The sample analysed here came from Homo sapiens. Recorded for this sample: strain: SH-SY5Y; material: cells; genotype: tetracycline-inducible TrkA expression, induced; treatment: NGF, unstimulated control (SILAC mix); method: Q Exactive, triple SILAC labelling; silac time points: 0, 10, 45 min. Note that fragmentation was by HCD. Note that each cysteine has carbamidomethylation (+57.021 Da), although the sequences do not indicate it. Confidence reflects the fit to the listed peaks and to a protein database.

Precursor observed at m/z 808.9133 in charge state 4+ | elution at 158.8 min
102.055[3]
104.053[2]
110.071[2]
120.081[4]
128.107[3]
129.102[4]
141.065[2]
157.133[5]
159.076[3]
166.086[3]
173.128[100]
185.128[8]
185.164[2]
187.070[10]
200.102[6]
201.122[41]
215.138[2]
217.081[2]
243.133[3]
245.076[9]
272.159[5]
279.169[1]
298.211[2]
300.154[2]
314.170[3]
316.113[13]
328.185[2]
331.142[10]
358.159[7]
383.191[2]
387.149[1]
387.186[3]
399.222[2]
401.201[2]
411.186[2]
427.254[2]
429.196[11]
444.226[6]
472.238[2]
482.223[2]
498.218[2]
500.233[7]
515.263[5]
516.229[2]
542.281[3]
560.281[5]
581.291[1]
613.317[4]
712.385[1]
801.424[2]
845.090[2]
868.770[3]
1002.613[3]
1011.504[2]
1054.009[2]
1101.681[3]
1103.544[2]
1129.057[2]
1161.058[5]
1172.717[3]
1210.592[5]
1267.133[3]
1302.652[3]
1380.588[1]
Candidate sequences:
1) SLADELALVDVLEDKLKGEM(+15.99)MDLQHGSLF (confidence 50%)
2) SLADELALVDVLEDKLKGEMM(+15.99)DLQHGSLF (confidence 50%)
These differ only in where the modification sits.
Protein match: L-lactate dehydrogenase B chain (LDHB, P07195); Residues: 44-72; Species: Homo sapiens
Peak annotations (top candidate): 166.086 (y1), 279.169 (y2), 560.281 (y5), 801.424 (y7), 1380.588 (y12), 1054.009 (y18++), 1103.544 (y19++), 1161.058 (y20++), 1210.592 (y21++), 1267.133 (y22++), 845.090 (y22+++), 1302.652 (y23++), 868.770 (y23+++), 1011.504 (y27+++), 201.122 (b2), 272.159 (b3), 387.186 (b4), 516.229 (b5), 1129.057 (y20-CH4SO++), 498.218 (b5-H2O), 173.128 (a2), 157.133 (LA-CO internal), 159.076 (AD-CO internal), 185.128 (LA internal), 187.070 (AD internal), 215.138 (EL-CO internal), 217.081 (DE-CO internal), 243.133 (EL internal), 245.076 (DE internal), 298.211 (LAL internal), 300.154 (LAD internal), 314.170 (ELA internal), 316.113 (ADE internal), 328.185 (LVD internal), 358.159 (DEL internal), 399.222 (ALVD internal), 427.254 (ELAL internal), 429.196 (LADE internal), 102.055 (imm. E), 104.053 (imm. M), 110.071 (imm. H), 120.081 (imm. F)